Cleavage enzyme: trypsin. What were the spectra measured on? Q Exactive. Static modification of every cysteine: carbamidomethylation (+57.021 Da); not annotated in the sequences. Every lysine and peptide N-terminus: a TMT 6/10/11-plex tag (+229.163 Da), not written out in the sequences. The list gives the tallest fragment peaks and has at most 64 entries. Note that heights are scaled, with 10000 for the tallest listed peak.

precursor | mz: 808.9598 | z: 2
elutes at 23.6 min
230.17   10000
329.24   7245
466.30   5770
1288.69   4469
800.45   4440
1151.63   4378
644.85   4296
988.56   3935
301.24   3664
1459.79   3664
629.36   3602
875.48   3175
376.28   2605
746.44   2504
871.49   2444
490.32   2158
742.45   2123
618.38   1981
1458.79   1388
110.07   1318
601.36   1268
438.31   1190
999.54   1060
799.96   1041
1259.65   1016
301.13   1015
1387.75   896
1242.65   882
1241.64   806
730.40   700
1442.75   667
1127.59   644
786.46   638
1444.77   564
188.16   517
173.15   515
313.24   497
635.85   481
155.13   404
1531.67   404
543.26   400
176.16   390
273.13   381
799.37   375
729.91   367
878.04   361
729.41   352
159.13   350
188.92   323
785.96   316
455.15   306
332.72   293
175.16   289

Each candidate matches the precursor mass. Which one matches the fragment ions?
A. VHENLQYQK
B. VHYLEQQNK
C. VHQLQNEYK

B - VHYLEQQNK. Count of matched b and y ions: 7 for A, 17 for B and 7 for C.

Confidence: very strong, 99%
Ions assigned: immonium H 110.07 | cleaved tag 230.17 | internal HY-CO 273.13 | internal HY 301.13 | a1 301.24 | b1 329.24 | y1 376.28 | a2 438.31 | b2 466.30 | y2 490.32 | internal HYLE 543.26 | a3 601.36 | y3 618.38 | b3 629.36 | y8-H2O++ 635.85 | y8++ 644.85 | y4-NH3 729.41 | b4 742.45 | y4 746.44 | p-H2O++ 799.96 | p-NH3++ 800.45 | b5 871.49 | y5 875.48 | y6 988.56 | b6 999.54 | b7 1127.59 | y7 1151.63 | b8 1241.64 | b8 isotope 1242.65 | y8 1288.69